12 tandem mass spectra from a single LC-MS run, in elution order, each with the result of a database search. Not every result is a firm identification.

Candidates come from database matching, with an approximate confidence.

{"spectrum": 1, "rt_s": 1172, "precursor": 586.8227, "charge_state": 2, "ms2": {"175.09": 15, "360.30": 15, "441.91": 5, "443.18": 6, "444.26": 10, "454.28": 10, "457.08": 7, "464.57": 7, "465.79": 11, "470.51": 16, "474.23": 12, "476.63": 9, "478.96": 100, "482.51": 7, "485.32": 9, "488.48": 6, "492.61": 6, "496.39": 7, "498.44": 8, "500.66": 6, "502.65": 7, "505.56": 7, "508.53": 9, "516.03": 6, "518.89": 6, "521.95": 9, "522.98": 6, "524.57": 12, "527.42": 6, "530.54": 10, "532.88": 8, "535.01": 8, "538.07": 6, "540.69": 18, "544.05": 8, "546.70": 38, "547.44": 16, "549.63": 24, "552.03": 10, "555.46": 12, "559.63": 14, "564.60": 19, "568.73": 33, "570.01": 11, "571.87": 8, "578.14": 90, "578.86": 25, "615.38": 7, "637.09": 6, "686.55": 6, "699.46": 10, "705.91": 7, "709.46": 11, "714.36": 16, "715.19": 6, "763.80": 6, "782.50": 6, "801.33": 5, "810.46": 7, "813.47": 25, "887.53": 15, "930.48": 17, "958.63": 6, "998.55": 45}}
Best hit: none found
Precursor neutral mass: 1171.631 Da

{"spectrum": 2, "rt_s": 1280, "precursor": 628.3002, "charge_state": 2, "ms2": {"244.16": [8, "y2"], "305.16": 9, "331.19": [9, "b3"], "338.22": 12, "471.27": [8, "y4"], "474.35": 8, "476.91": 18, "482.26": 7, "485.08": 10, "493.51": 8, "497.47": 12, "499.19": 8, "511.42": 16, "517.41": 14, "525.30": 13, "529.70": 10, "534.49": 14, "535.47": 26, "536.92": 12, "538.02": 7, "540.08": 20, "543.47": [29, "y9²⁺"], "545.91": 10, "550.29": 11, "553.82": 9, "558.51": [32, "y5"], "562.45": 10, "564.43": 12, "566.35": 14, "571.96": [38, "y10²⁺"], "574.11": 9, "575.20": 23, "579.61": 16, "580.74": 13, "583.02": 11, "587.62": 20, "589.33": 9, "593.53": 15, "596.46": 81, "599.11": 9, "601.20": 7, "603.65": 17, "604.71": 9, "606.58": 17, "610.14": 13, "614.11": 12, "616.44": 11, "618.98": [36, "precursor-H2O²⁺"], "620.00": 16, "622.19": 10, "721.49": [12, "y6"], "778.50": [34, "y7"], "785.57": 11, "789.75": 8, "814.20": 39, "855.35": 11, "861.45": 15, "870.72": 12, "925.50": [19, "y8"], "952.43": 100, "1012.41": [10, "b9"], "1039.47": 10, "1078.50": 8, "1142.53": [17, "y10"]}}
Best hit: IGC(cam)M(ox)GYSARPK, 98%
Monoisotopic mass: 1254.5849 Da | Mass error: +0.7 ppm | Backbone bonds with an ion: 8 of 10 | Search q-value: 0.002 | Precursor neutral mass: 1254.586 Da

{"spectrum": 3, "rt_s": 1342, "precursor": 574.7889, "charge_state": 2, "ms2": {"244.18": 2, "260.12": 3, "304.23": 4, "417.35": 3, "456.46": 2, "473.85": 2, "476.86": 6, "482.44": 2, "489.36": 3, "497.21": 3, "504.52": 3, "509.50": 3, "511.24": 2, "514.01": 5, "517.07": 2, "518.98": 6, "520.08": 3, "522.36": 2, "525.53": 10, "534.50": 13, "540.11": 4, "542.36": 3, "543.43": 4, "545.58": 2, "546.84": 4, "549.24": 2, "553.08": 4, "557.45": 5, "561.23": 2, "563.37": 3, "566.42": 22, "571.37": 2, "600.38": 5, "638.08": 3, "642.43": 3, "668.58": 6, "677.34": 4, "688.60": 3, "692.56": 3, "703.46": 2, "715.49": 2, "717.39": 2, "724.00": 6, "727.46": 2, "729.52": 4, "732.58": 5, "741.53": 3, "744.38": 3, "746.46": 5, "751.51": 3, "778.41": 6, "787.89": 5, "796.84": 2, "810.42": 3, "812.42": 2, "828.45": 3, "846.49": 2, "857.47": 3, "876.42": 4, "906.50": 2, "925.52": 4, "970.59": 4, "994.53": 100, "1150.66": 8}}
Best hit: not identified
Precursor neutral mass: 1147.563 Da

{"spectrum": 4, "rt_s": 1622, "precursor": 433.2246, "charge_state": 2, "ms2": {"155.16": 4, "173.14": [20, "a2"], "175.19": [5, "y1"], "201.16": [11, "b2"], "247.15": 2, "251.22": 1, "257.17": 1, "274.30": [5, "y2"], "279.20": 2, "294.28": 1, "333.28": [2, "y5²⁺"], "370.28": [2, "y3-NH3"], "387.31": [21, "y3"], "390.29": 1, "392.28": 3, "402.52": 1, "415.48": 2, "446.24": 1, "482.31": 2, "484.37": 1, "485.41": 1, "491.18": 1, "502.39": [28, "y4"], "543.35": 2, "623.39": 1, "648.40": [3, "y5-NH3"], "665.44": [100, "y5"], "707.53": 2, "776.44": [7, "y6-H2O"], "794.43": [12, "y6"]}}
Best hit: AEYDLVR, 98%
Monoisotopic mass: 864.4341 Da | Mass error: +0.6 ppm | Backbone bonds with an ion: 6 of 6 | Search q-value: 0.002 | Precursor neutral mass: 864.435 Da

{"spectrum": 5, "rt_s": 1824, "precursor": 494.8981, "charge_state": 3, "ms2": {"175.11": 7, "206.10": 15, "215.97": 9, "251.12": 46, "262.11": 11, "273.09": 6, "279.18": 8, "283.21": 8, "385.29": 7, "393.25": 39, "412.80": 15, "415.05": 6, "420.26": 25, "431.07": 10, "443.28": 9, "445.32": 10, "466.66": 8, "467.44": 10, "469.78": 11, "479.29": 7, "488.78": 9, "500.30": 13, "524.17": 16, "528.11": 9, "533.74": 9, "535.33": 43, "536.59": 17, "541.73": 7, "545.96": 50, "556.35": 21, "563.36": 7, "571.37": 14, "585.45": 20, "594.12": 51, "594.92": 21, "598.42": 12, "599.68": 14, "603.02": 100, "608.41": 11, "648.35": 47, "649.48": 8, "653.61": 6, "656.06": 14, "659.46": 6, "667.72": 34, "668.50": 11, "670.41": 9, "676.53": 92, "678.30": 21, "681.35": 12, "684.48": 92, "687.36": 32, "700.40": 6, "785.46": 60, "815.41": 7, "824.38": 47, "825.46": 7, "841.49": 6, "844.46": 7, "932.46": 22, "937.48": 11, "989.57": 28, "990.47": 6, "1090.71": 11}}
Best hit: not identified
Precursor neutral mass: 1481.672 Da

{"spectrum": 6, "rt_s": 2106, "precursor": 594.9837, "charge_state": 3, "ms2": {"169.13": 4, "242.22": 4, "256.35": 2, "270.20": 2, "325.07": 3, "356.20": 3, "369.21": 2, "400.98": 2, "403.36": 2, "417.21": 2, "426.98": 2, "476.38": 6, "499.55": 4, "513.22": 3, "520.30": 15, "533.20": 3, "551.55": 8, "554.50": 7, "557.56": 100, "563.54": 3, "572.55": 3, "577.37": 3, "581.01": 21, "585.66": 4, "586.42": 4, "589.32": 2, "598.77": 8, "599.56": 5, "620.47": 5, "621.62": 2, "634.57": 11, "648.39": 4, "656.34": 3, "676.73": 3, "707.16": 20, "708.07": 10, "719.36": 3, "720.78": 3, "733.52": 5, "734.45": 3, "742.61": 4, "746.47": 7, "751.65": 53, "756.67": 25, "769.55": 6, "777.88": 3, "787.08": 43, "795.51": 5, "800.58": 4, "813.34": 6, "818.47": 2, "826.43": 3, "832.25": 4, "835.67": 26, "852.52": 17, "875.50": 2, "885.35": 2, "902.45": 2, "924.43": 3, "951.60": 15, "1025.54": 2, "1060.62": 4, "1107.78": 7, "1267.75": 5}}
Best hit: no reliable match
Precursor neutral mass: 1781.929 Da

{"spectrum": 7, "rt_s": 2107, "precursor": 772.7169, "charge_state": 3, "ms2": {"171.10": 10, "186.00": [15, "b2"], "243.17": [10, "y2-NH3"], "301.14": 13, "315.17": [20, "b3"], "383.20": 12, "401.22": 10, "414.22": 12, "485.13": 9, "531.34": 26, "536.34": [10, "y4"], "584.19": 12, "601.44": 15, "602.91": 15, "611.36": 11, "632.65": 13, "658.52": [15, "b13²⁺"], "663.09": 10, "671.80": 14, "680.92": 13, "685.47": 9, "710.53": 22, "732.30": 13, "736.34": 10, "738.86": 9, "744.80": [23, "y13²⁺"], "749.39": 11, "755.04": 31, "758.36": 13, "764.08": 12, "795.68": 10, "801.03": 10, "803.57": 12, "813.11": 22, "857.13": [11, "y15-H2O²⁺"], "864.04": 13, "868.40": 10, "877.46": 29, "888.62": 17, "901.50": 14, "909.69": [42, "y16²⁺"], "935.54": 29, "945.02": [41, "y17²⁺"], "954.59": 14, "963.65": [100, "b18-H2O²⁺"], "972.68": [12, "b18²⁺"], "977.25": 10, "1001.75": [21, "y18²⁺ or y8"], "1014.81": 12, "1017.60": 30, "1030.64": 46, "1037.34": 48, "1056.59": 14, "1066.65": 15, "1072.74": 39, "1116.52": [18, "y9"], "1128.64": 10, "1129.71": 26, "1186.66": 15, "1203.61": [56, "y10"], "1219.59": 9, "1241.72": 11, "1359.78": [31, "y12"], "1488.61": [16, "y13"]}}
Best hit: ANEIASELEGVSDAQEHYILK, 99%
Monoisotopic mass: 2315.1281 Da | Mass error: +0.3 ppm | Backbone bonds with an ion: 11 of 20 | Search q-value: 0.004 | Precursor neutral mass: 2315.129 Da

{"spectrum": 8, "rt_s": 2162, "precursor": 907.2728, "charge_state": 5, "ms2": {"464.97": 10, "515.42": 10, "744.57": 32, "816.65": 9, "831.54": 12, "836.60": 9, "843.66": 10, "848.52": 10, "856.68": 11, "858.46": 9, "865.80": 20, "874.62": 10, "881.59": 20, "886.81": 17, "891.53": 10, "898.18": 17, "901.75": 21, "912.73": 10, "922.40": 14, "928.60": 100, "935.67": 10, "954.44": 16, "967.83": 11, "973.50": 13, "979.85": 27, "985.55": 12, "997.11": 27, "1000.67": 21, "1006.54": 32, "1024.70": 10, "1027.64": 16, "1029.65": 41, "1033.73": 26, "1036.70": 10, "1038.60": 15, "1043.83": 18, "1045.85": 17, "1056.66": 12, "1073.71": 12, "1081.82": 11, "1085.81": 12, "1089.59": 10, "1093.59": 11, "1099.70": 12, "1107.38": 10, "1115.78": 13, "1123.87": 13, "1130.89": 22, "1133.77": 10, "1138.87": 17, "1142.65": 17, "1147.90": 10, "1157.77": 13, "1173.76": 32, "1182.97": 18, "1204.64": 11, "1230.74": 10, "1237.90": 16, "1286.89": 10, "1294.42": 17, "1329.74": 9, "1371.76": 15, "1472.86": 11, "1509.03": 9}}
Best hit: no peptide assigned
Precursor neutral mass: 4531.328 Da

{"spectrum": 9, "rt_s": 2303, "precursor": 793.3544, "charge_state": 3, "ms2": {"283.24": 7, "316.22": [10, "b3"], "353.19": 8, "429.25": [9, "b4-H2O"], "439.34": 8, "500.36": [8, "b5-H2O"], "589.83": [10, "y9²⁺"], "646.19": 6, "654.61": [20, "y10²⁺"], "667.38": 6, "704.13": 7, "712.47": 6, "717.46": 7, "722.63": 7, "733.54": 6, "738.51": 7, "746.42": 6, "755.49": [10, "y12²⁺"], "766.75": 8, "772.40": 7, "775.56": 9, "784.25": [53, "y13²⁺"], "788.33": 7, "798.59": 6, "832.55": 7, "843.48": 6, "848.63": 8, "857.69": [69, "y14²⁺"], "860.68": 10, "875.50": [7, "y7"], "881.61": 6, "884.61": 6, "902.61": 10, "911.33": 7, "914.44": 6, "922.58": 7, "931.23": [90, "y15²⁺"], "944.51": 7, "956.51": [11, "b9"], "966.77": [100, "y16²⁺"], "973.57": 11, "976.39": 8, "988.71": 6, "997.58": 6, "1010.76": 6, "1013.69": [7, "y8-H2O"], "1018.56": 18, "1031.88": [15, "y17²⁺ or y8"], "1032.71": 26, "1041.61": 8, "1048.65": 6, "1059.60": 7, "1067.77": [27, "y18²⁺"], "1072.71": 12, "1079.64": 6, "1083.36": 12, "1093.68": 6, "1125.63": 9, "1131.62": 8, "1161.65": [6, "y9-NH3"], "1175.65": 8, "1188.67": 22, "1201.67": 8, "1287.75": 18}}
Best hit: EDAMAFFGSDEFRETVQWGR, 99%
Monoisotopic mass: 2377.0433 Da | Mass error: -0.8 ppm | Backbone bonds with an ion: 11 of 19 | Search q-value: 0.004 | Precursor neutral mass: 2377.041 Da

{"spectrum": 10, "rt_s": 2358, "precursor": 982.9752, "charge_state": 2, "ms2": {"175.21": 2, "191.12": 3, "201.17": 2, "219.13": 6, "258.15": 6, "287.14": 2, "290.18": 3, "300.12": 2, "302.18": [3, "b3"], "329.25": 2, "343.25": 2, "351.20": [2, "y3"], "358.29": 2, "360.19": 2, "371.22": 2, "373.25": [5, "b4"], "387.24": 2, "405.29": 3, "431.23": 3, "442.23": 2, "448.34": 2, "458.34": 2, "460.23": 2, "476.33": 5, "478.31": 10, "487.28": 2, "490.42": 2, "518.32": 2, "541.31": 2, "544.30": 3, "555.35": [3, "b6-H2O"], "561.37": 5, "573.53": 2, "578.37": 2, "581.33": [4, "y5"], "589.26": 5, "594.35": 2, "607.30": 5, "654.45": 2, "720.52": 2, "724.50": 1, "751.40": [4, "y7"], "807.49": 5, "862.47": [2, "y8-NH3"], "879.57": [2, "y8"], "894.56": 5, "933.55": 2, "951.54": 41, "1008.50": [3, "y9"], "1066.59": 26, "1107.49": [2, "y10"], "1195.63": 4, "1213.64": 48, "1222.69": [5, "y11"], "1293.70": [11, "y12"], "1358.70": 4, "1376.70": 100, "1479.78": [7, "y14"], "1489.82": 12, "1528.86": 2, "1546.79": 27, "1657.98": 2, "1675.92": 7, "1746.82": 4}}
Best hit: DADALSVADVEQGITEFGK, 90%
Monoisotopic mass: 1963.9375 Da | Mass error: -0.8 ppm | Backbone bonds with an ion: 11 of 18 | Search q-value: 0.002 | Precursor neutral mass: 1963.936 Da

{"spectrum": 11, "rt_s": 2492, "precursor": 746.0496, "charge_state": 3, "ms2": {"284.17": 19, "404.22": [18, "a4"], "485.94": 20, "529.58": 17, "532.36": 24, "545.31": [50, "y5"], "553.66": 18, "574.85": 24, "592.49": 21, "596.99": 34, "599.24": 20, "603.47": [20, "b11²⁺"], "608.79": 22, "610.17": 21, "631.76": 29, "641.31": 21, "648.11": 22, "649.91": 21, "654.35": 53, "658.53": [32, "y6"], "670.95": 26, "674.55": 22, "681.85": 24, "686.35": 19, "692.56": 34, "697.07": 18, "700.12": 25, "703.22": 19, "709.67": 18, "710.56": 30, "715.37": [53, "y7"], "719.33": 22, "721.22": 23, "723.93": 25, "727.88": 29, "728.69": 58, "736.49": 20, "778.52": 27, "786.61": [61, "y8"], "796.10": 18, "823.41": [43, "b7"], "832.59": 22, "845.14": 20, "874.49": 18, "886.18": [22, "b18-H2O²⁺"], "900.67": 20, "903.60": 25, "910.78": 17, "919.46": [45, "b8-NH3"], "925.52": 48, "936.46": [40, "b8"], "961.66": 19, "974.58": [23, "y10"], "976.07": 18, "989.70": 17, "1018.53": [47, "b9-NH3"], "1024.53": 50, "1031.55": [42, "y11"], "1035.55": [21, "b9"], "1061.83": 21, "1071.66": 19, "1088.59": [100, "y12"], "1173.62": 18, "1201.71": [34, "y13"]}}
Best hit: TNTDYDLIVLGGGMAGLPVAMK, 99%
Monoisotopic mass: 2235.1279 Da | Mass error: -0.4 ppm | Backbone bonds with an ion: 10 of 21 | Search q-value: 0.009 | Precursor neutral mass: 2235.127 Da

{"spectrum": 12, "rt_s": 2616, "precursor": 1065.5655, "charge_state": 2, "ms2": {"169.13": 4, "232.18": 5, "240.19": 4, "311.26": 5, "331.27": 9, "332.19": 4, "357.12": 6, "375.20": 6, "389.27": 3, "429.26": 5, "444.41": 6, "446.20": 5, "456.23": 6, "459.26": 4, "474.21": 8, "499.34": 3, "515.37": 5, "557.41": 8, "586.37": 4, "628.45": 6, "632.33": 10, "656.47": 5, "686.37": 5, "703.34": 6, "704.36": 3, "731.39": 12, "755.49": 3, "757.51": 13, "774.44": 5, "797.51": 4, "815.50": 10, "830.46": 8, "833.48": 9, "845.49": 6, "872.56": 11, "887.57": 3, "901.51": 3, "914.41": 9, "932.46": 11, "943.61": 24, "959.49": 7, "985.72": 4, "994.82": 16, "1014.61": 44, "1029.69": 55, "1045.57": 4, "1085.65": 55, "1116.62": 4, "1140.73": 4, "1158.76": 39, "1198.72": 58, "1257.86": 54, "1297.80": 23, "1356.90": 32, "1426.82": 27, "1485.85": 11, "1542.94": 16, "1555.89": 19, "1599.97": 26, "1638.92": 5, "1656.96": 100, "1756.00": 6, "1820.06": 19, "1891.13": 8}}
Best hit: unknown
Precursor neutral mass: 2129.116 Da

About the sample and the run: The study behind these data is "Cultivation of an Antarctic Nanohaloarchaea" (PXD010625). Conditions of this sample: run type: fraction series; organism: Candidatus Nanohaloarchaeum antarcticus with Halorubrum lacusprofundi (enrichment co-culture); material: cells (whole cell protein extract); extract: SDS-PAGE gel slice, in-gel trypsin digest; fraction: gel slice 52-95 kDa. Digestion enzyme: trypsin. Acquisition instrument: Orbitrap Fusion Lumos. The fragment scans are low resolution (about ±0.5 m/z).